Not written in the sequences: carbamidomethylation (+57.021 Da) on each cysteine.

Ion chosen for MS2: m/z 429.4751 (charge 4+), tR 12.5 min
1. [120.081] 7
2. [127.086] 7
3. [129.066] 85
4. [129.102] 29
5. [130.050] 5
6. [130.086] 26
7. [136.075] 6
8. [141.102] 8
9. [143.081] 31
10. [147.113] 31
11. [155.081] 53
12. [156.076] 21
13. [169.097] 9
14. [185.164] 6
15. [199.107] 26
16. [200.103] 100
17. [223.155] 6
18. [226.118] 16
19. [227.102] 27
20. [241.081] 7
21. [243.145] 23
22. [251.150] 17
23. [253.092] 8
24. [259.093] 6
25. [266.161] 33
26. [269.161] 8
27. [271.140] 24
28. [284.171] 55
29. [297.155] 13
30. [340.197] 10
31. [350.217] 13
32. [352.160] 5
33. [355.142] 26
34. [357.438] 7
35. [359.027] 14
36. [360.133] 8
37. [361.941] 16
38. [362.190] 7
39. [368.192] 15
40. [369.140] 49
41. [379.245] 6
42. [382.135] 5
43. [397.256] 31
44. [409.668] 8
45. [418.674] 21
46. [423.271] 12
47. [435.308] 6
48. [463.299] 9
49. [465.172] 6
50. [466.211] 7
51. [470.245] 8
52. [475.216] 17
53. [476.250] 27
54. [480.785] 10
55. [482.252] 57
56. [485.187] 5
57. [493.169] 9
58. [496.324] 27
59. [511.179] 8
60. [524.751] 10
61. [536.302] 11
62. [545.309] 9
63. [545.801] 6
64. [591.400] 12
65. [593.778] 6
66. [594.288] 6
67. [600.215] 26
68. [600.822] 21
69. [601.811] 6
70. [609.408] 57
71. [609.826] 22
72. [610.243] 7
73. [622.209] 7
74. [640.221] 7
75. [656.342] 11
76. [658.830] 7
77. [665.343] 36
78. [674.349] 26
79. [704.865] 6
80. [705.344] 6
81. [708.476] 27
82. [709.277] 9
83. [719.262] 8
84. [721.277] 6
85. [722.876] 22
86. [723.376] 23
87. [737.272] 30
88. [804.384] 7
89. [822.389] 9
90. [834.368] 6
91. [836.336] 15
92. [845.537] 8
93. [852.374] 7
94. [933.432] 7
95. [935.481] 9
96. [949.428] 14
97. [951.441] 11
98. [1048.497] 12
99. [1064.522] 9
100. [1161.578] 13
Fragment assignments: y1 +K = 147.113, y2 +H = 284.171, y3 +L = 397.256, y4 +V = 496.324, y5 +L = 609.408, y6 +V = 708.476, y7 +H = 845.537, y7^2+ = 423.271, y8^2+ +D = 480.785, y9^2+ +E = 545.309, y10^2+ +E = 609.826, y11^2+ +E = 674.349, y12^2+ +P = 722.876, y12^3+ = 482.252, b2 +GA = 129.066, b3 +A = 200.103, b4 +A = 271.140, b5 +P = 368.192, y1-H2O = 129.102, y1-NH3 = 130.086, y2-H2O = 266.161, y3-H2O = 379.245, y9-H2O^2+ = 536.302, y10-H2O^2+ = 600.822, y11-H2O^2+ = 665.343, a4 = 243.145, a5 = 340.197, internal AP-CO = 141.102, internal AA = 143.081, internal AP = 169.097, internal PE-CO = 199.107, internal LH-CO = 223.155, internal PE = 227.102, internal EE-H2O = 241.081, internal LH = 251.150, internal DH = 253.092, internal EE = 259.093, internal HVL = 350.217, internal DHV = 352.160, internal EDH = 382.135, internal LVLH = 463.299, internal PEEE = 485.187, internal EEDH = 511.179, internal PEEED = 600.215, internal PEEEDH = 737.272, y12^2+ isotope = 723.376
Suggested sequence: GAAAPEEEDHVLVLHK (near certain)
Formula: C75H119N21O25; Monoisotopic mass: 1713.8686 Da; Error: +1.6 ppm; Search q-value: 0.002; Organism: Canis lupus; Peptide ends: one end was not made by the enzyme; Stretches of unproven order: G1-A2

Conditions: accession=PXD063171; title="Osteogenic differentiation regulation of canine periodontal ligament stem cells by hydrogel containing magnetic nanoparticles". Taxonomy: Canis lupus lupus. Digestion of the proteins employed trypsin. Note that the instrument was Q Exactive.